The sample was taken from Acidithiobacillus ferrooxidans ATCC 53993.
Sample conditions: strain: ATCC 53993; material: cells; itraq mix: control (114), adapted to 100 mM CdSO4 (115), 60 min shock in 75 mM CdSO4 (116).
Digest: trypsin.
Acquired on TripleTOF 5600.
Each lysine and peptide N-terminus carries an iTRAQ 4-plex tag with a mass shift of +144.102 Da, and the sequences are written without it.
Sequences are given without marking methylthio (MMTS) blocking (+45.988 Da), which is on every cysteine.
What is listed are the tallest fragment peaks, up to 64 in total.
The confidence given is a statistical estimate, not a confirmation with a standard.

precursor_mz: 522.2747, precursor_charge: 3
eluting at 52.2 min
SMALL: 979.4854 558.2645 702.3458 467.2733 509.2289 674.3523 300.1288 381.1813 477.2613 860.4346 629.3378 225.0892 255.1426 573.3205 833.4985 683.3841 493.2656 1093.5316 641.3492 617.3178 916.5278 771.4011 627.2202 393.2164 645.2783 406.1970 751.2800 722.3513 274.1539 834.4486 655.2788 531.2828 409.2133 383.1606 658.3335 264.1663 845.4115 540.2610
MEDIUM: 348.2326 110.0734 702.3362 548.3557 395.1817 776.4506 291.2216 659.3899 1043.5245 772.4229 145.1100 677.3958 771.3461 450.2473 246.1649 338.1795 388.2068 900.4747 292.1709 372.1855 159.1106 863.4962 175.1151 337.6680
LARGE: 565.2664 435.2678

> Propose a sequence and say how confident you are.
#1 FTGDHSVEISGK | 0.99

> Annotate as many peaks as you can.
110.0734 is H immonium | 145.1100 is cleaved tag | 348.2326 is y2 | 395.1817 is b6 2+ | 435.2678 is y3 | 450.2473 is b3 | 548.3557 is y4 | 565.2664 is b4 | 659.3899 is y5-H2O | 677.3958 is y5 | 702.3362 is b5 | 771.3461 is b6-H2O | 776.4506 is y6 | 863.4962 is y7

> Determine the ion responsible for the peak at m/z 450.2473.
The signal at m/z 450.2473 corresponds to b3, namely the first 3 residues (FTG), charge 1+.

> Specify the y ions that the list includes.
y2, y3, y4, y5, y6 and y7.

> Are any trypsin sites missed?
No.

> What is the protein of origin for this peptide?
Dihydrolipoamide acetyltransferase component of pyruvate dehydrogenase complex (DN052_11580, A0A2W1K2N6), residues 626 to 637; it is shared, with other genes numbering 2.